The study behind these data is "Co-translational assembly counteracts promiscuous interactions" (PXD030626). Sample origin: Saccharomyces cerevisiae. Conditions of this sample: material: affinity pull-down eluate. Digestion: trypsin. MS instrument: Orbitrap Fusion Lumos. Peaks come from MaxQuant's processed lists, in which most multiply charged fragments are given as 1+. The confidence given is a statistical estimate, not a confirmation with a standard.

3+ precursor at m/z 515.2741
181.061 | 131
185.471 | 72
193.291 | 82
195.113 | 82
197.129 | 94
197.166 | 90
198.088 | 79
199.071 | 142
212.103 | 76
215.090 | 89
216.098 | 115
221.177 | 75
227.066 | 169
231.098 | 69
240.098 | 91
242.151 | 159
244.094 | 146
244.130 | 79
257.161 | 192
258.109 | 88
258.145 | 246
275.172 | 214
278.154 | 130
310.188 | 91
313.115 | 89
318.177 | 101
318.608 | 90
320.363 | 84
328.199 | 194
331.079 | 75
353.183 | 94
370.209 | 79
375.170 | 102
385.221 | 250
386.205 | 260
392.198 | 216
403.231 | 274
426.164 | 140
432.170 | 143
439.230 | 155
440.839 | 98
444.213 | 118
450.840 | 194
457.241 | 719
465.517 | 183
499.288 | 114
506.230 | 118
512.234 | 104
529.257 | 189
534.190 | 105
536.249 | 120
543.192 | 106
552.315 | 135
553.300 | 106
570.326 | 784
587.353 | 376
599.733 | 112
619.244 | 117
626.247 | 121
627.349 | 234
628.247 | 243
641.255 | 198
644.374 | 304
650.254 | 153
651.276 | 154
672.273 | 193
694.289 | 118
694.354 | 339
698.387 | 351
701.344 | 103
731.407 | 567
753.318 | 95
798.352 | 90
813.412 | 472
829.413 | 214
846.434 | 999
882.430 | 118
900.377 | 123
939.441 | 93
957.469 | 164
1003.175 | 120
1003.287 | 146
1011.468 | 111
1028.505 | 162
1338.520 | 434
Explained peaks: 275.172 -> y2 | 403.231 -> y3 | 644.374 -> y5 | 731.407 -> y6 | 846.434 -> y7 | 328.199 -> b3 | 457.241 -> b4 | 570.326 -> b5 | 698.387 -> b6 | 813.412 -> b7 | 1028.505 -> b9 | 257.161 -> y2-H2O | 258.145 -> y2-NH3 | 385.221 -> y3-H2O | 386.205 -> y3-NH3 | 499.288 -> y4-NH3 | 627.349 -> y5-NH3 | 829.413 -> y7-NH3 | 957.469 -> y8-NH3 | 310.188 -> b3-H2O | 439.230 -> b4-H2O | 552.315 -> b5-H2O | 553.300 -> b5-NH3 | 882.430 -> b8-H2O | 1011.468 -> b9-NH3 | 198.088 -> int. SQ-H2O | 216.098 -> int. SQ | 240.098 -> int. QE-H2O | 242.151 -> int. LQ | 244.094 -> int. QD | 258.109 -> int. QE | 370.209 -> int. QLQ | 444.213 -> int. LQDS
Peptide: KAQELQDSQLQQK - almost certain
Modifications: none
Formula: C64H110N20O24
Bonds covered: 9 of 12
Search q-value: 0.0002
Protein match: U3 small nucleolar ribonucleoprotein protein IMP4 (IMP4, P53941)
Location: 16-28
Order not fixed by the main ion series: K1-Q3, Q12-K13